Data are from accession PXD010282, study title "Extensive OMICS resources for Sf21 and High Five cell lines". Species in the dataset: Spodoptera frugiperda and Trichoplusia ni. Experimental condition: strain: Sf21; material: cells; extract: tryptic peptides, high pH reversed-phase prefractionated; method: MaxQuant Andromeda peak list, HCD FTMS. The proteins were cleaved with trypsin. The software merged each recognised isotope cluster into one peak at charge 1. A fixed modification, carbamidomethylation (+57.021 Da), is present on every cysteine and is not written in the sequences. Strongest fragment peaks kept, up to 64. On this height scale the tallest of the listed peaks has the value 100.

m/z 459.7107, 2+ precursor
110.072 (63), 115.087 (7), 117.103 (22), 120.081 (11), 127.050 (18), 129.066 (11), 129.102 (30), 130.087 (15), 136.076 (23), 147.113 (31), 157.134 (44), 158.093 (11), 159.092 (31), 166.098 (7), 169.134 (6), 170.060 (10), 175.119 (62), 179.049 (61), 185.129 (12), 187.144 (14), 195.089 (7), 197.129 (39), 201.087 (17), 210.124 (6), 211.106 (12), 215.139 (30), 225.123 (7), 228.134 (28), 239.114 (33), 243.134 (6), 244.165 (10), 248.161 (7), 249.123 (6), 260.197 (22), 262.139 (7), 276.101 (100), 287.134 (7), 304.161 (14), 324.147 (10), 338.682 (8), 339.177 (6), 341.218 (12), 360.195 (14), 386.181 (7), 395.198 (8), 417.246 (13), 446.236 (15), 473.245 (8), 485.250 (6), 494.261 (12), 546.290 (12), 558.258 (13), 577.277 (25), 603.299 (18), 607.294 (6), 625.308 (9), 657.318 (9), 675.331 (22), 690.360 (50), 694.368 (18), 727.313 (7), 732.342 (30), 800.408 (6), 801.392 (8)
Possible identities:
1. HTFVGTPC | 95%
Molecular formula: C40H59N11O12S; Monoisotopic mass: 917.4065 Da; Precursor error: +0.3 ppm; Explained intensity: 24%; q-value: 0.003; Measured neutral mass: 917.407 Da; Termini: one end was not made by the enzyme; Order not shown by the fragments: H1-T2, G5-T6
Fragment annotation: 276.101 [y2] | 110.072 [H immonium] | 179.049 [y1] | 239.114 [b2] | 120.081 [F immonium] | 625.308 [b6-H2O] | 386.181 [b3] | 485.250 [b4]